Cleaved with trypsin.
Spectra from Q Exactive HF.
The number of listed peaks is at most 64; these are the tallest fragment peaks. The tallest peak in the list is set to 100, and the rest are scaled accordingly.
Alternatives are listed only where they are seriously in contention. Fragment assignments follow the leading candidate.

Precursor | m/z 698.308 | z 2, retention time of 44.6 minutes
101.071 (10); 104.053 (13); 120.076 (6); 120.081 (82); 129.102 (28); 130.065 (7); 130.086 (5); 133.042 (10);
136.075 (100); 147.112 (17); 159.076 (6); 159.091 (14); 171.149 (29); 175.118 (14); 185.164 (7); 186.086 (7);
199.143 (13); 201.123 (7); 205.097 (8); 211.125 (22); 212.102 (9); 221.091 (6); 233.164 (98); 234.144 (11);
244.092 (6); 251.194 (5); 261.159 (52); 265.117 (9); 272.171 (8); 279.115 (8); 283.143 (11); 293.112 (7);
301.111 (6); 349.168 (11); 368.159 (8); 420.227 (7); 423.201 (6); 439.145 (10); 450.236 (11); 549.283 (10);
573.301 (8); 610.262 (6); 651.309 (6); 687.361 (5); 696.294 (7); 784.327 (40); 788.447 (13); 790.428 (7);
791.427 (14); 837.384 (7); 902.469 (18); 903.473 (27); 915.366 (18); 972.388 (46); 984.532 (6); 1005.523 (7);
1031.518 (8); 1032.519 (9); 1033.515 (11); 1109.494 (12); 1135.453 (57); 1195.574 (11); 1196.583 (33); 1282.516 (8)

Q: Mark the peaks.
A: y1 = 147.11 | y4 = 450.24 | y5 = 610.26 | y7 = 784.33 | y8 = 915.37 | y9 = 972.39 | y10 = 1135.45 | y11 = 1282.52 | b2 = 261.16 | y1-H2O = 129.10 | y1-NH3 = 130.09 | a2 = 233.16 | YG internal = 221.09 | FYG internal = 368.16 | imm. M = 104.05 | imm. F = 120.08 | imm. C(cam) = 133.04 | imm. Y = 136.08

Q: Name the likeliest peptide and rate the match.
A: IFYGMSSC(+57.02)TAMK, very high

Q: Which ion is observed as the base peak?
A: The peak at m/z 136.075 is assigned to imm. Y, which represents the immonium ion of tyrosine.

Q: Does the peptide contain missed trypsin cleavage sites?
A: The peptide contains none.